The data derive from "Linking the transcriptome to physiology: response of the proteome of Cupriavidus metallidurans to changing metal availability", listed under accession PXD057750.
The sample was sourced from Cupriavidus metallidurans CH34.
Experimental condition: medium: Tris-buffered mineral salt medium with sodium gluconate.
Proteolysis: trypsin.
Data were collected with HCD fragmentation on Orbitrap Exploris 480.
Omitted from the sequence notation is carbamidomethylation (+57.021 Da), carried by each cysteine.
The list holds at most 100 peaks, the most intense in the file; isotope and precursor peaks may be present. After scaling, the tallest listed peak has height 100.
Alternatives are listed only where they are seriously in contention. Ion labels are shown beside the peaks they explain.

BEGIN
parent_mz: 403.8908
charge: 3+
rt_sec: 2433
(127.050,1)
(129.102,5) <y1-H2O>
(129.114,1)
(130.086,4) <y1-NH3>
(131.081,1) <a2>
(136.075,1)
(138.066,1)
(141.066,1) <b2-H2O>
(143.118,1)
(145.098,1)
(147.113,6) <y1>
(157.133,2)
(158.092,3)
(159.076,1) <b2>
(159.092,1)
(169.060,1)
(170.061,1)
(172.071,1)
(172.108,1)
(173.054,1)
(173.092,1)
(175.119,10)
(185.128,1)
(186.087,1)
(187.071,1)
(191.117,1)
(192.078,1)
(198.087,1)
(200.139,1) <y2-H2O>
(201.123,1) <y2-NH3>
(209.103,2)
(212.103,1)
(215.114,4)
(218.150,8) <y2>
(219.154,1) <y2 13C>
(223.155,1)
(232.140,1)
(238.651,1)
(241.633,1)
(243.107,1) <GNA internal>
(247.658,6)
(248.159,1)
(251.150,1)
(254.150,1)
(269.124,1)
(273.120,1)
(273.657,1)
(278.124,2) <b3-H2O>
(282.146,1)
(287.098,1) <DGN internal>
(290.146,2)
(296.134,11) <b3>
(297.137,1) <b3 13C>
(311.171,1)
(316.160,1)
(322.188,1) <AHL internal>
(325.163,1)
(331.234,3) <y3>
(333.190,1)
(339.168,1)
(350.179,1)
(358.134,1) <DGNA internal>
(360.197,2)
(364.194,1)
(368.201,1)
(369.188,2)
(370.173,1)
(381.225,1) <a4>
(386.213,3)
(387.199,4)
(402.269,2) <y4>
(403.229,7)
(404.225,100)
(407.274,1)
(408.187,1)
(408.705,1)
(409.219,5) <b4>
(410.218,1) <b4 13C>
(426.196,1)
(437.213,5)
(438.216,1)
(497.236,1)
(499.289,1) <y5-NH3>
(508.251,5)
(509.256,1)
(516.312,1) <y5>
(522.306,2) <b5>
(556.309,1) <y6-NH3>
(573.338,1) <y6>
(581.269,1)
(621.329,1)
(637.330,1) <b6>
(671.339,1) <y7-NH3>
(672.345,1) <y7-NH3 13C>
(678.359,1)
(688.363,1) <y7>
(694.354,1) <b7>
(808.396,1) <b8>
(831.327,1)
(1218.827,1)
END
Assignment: SAHLIDGNALAK, 99%
Modified residues: none | Theoretical neutral mass: 1208.6513 Da | Precursor error: -0.6 ppm | Protein match: Bifunctional protein FolD (folD, Q1LP48) | Protein positions: 2-13 | Protein's organism: Cupriavidus metallidurans | Neutral mass: 1208.651 Da